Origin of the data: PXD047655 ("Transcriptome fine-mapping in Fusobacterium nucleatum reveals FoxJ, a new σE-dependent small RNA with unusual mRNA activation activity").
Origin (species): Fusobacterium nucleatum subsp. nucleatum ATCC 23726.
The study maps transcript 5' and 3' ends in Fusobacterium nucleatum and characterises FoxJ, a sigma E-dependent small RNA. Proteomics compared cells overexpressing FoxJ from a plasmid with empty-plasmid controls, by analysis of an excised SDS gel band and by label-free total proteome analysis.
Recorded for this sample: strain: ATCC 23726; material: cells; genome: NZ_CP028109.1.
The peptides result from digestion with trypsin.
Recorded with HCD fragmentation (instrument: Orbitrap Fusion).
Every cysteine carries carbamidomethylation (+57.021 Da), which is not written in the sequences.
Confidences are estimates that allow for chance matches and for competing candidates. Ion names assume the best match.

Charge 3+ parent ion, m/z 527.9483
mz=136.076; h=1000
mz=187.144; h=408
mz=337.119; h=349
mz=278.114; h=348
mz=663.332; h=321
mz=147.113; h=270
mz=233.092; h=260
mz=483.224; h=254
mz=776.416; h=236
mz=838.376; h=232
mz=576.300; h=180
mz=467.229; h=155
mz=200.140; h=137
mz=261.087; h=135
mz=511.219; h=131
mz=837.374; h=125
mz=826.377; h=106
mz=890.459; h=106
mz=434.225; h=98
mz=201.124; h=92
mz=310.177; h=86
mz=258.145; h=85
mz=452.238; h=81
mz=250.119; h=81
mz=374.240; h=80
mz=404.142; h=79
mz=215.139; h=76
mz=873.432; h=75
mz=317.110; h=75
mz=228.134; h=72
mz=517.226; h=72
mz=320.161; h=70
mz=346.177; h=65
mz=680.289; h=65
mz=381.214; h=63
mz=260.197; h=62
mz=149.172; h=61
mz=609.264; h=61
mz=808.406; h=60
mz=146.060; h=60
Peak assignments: 147.11 = y1; 434.23 = y4; 452.24 = b4; 808.41 = b7
Leading candidate: RHGTIENLNITADK
Certainty: high, 90%
Modifications: none
Theoretical neutral mass: 1580.8271 Da
Intensity explained: 8%
Backbone bonds with an ion: 4 of 13
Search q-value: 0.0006
Protein's organism: Fusobacterium nucleatum